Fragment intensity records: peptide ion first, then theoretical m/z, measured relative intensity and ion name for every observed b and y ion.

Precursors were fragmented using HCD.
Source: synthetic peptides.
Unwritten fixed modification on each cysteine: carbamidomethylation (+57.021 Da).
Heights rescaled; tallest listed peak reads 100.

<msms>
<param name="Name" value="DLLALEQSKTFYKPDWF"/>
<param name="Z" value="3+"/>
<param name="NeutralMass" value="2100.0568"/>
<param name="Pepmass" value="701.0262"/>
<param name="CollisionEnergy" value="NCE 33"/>
<mz>166.086 229.118 342.202 352.166 413.239 526.324 564.245 616.311 655.366 659.827 692.340 723.856 788.378 844.920 880.438 936.980 1103.520 1231.615 1318.647</mz>
<intensity>69 100 37 22 14 5 45 2 3 2 20 4 10 19 31 14 10 4 4</intensity>
<assignment>"y1" "b2" "b3" "y2" "b4" "b5" "y4" "y9++" "b6" "y10++" "y5" "y11++" "y12++" "y13++" "y14++" "y15++" "y8" "y9" "y10"</assignment>
</msms>

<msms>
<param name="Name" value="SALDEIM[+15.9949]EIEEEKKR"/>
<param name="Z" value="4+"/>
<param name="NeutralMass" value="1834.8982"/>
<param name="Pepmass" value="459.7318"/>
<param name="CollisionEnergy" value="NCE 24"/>
<mz>159.076 175.119 216.158 272.160 280.679 303.214 311.178 345.201 387.187 403.204 409.722 431.309 440.899 466.264 516.230 530.785 559.950 560.352 604.303 629.314 660.845 689.394 725.366 776.349 782.880 818.437 905.392 931.521</mz>
<intensity>25 4 2 4 2 2 2 2 6 15 10 2 6 21 26 56 20 2 100 8 15 3 15 1 25 5 2 2</intensity>
<assignment>"b2" "y1" "y3++" "b3" "y4++" "y2" "y7+++" "y5++" "b4" "y9+++" "y6++" "y3" "y10+++" "y7++" "b5" "y8++" "y13+++" "y4" "y9++" "b6" "y10++" "y5" "y11++" "b7" "y12++" "y6" "b8" "y7"</assignment>
</msms>

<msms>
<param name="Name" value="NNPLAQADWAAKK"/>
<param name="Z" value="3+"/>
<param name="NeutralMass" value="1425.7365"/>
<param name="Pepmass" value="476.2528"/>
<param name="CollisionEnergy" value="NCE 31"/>
<mz>147.113 229.093 275.208 302.184 326.146 346.245 359.698 395.216 417.282 439.230 459.246 494.764 510.267 551.306 599.833 603.361 656.854 718.388 789.425 917.484 988.521 1101.605</mz>
<intensity>50 25 8 12 3 11 2 5 19 3 11 36 2 40 100 22 6 13 22 10 29 6</intensity>
<assignment>"y1" "b2" "y2" "y5++" "b3" "y3" "y6++" "y7++" "y4" "b4" "y8++" "y9++" "b5" "y10++" "y11++" "y5" "y12++" "y6" "y7" "y8" "y9" "y10"</assignment>
</msms>

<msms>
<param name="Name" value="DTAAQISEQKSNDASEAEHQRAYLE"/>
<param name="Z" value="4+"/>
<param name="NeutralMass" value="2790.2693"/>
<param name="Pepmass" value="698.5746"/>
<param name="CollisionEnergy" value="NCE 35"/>
<mz>148.060 217.082 261.145 288.119 326.177 359.156 458.735 487.215 523.257 558.775 600.299 616.622 623.297 651.346 666.813 702.323 702.331 730.337 731.333 759.845 769.028 816.866 835.393 859.072 860.382 916.464 924.430 988.459 1045.506 1052.980 1096.496 1116.543 1153.038 1332.618</mz>
<intensity>68 100 27 38 33 33 29 11 4 10 11 5 9 26 14 16 16 13 37 8 19 7 32 12 42 40 26 9 16 6 27 20 8 7</intensity>
<assignment>"y1" "b2" "y2" "b3" "y5++" "b4" "y7++" "b5" "y8++" "y9++" "b6" "y16+++" "y10++" "y5" "y11++" "y18+++" "y12++" "b14++" "y19+++" "y13++" "y20+++" "y14++" "y22+++" "y23+++" "y15++" "y7" "y16++" "y17++" "y8" "y18++" "y19++" "y9" "y20++" "y11"</assignment>
</msms>

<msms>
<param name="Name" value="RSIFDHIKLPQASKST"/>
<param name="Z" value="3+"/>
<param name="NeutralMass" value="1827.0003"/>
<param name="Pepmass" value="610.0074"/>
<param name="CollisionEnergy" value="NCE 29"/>
<mz>120.066 207.098 335.193 359.690 378.693 416.232 422.225 435.235 480.280 493.262 499.283 504.293 536.822 555.825 604.351 605.351 619.320 621.320 668.380 703.899 718.373 747.415 756.379 811.462 831.457 869.463 959.552 997.558 1072.636 1110.642</mz>
<intensity>20 18 11 19 84 4 9 28 6 10 59 6 7 100 47 20 78 4 16 31 75 49 59 25 24 34 26 9 4 14</intensity>
<assignment>"y1" "y2" "y3" "y7++" "b6++" "y8++" "y4" "b7++" "y9++" "y5" "b8++" "b4" "y10++" "b9++" "b10++" "y11++" "b5" "y6" "b11++" "b12++" "y7" "b13++" "b6" "b14++" "y8" "b7" "y9" "b8" "y10" "b9"</assignment>
</msms>

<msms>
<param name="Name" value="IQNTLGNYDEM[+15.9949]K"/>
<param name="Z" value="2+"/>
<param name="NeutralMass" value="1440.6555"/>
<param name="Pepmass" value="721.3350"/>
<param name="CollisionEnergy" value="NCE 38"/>
<mz>147.113 242.150 294.148 356.193 423.191 538.218 701.281 815.324 872.345 985.430 1086.477 1200.520</mz>
<intensity>24 100 50 20 18 30 16 8 41 12 8 5</intensity>
<assignment>"y1" "b2" "y2" "b3" "y3" "y4" "y5" "y6" "y7" "y8" "y9" "y10"</assignment>
</msms>

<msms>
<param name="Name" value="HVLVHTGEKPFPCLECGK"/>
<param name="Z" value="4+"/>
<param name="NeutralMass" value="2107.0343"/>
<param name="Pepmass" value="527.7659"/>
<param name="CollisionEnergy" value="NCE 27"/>
<mz>147.113 204.134 237.135 293.677 344.200 350.219 364.165 366.873 415.896 432.191 437.233 448.247 449.287 493.208 501.280 501.591 508.239 539.285 553.925 554.252 582.299 586.346 586.948 606.292 618.299 623.341 624.643 657.666 711.331 744.415 761.855 766.322 830.385 863.375 1107.496</mz>
<intensity>11 4 31 65 30 9 12 5 28 100 5 5 52 15 5 16 5 4 13 22 5 5 4 30 4 34 31 24 38 10 70 28 4 71 21</intensity>
<assignment>"y1" "y2" "b2" "b5++" "b6++" "b3" "y3" "b10+++" "b11+++" "y7++" "b8++" "b12+++" "b4" "y4" "b9++" "b13+++" "y13+++" "b14+++" "y14+++" "y9++" "b15+++" "b5" "y15+++" "y5" "y10++" "b11++" "y16+++" "y17+++" "y12++" "b7" "y13++" "y6" "y14++" "y7" "y9"</assignment>
</msms>

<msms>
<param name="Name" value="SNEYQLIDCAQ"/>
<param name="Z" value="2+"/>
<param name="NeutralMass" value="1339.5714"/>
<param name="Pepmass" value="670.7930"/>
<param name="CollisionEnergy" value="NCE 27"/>
<mz>147.076 202.082 218.114 331.125 378.144 493.171 494.188 606.255 622.247 719.339 735.331 847.398 848.415 963.442 1010.461 1123.472</mz>
<intensity>100 25 88 54 40 84 35 41 26 36 66 12 37 5 4 6</intensity>
<assignment>"y1" "b2" "y2" "b3" "y3" "y4" "b4" "y5" "b5" "y6" "b6" "y7" "b7" "b8" "y8" "b9"</assignment>
</msms>

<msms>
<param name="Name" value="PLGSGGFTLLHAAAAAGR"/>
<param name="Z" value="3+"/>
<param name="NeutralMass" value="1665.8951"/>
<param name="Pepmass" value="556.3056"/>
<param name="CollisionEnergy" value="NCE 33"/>
<mz>175.119 211.144 232.140 268.166 303.178 362.696 374.215 419.238 445.252 516.289 526.304 540.795 576.314 587.326 611.833 628.349 656.860 700.376 724.385 728.886 785.428 830.441 837.469 943.525 950.553 1051.601</mz>
<intensity>14 52 6 16 6 38 9 13 18 45 13 9 8 75 5 11 13 25 78 100 44 9 32 9 14 18</intensity>
<assignment>"y1" "b2" "y2" "b3" "y3" "y8++" "y4" "y9++" "y5" "y6" "y11++" "b11++" "b12++" "y7" "b13++" "y13++" "y14++" "y15++" "y8" "y16++" "y17++" "b9" "y9" "b10" "y10" "y11"</assignment>
</msms>

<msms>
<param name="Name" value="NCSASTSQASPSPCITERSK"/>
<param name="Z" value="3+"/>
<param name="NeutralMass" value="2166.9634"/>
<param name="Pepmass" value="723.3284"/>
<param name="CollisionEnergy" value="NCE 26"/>
<mz>147.113 275.081 362.113 433.150 495.755 520.182 587.798 631.314 666.832 730.862 774.378 824.902 868.418 903.936 947.452 990.504 1027.468 1174.589</mz>
<intensity>1 39 4 2 7 1 10 10 13 5 17 14 46 35 100 2 2 8</intensity>
<assignment>"y1" "b2" "b3" "b4" "y8++" "b5" "y10++" "y11++" "y12++" "y13++" "y14++" "y15++" "y16++" "y17++" "y18++" "y8" "y19++" "y10"</assignment>
</msms>

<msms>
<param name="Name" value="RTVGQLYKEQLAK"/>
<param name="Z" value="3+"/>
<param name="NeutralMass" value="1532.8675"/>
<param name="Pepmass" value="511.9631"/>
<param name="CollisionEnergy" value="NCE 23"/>
<mz>147.113 218.150 258.156 271.656 294.671 328.198 331.234 357.224 358.719 409.730 414.246 440.250 459.293 473.777 496.792 538.298 542.305 588.335 589.332 602.328 638.867 655.389 658.870 689.390 694.388 716.430 818.452 879.493 946.547 992.578</mz>
<intensity>100 49 5 24 2 19 10 11 18 6 11 58 14 2 19 19 70 33 9 25 3 48 28 5 47 36 34 26 2 7</intensity>
<assignment>"y1" "y2" "b2" "b5++" "y5++" "b6++" "y3" "b3" "y6++" "b7++" "b4" "y7++" "y4" "b8++" "y8++" "b9++" "b5" "y5" "y10++" "b10++" "y11++" "b6" "b11++" "y12++" "b12++" "y6" "b7" "y7" "b8" "y8"</assignment>
</msms>

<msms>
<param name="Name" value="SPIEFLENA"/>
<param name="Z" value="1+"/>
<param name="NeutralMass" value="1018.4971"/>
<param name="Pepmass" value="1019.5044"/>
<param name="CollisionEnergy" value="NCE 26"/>
<mz>185.092 204.098 298.176 333.140 427.219 446.225 574.287 593.293 687.371 722.336 816.414 930.457 932.472</mz>
<intensity>8 5 18 7 77 5 100 12 71 6 59 19 2</intensity>
<assignment>"b2" "y2" "b3" "y3" "b4" "y4" "b5" "y5" "b6" "y6" "b7" "b8" "y8"</assignment>
</msms>

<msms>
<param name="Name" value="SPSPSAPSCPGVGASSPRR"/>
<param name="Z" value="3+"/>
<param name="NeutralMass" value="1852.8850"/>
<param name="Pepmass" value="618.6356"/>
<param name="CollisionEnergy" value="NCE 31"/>
<mz>175.119 185.092 272.124 365.701 369.177 456.209 492.273 527.246 572.288 602.337 615.804 664.330 699.849 730.395 743.365 791.891 835.407 840.394 871.361 883.934 983.538 1025.436</mz>
<intensity>3 27 12 1 1 1 8 3 3 1 6 97 24 3 35 100 52 1 1 1 2 1</intensity>
<assignment>"y1" "b2" "b3" "y7++" "b4" "b5" "y10++" "b6" "y11++" "y5" "y12++" "y13++" "y14++" "y7" "y15++" "y16++" "y17++" "b18++" "b9" "y18++" "y10" "b11"</assignment>
</msms>

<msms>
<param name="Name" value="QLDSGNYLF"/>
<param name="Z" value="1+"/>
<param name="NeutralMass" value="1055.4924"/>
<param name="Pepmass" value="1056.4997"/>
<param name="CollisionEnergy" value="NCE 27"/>
<mz>501.230 615.273 778.337 891.421</mz>
<intensity>26 42 71 100</intensity>
<assignment>"b5" "b6" "b7" "b8"</assignment>
</msms>